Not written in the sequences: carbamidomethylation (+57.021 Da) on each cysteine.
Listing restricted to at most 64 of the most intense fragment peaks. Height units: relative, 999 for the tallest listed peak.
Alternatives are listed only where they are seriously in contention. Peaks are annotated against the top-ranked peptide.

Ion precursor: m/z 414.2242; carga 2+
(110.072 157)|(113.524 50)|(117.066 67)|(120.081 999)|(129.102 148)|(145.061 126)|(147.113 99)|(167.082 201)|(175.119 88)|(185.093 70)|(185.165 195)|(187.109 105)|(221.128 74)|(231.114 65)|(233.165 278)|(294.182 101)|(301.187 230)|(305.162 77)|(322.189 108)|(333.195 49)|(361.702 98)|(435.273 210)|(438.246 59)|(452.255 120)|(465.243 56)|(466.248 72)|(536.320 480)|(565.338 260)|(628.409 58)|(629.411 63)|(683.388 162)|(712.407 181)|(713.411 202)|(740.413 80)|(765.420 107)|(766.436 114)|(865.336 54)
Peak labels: 117.066 (a2); 120.081 (F immonium); 145.061 (b2); 175.119 (y1); 305.162 (y2-NH3); 322.189 (y2); 333.195 (y5-H2O++); 361.702 (y6-H2O++); 435.273 (y3); 536.320 (y4); 683.388 (y5); 740.413 (y6)
Proposed sequence: SGFTIFR, 0.99
Theoretical neutral mass: 826.4337 Da | Error: +0.1 ppm | Bond coverage: 6 of 6 | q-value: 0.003 | Protein match: Glutamate-rich WD repeat-containing protein 1 (GRWD1, Q9BQ67) | Position in protein: 436-442 | Termini: one end was not made by the enzyme | Order taken from the database: none

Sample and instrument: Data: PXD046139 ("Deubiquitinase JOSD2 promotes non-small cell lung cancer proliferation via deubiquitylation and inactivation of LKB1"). Sampled organism(s): Homo sapiens. Protein cleavage by trypsin. MS instrument: Q Exactive Plus | fragmentation: HCD.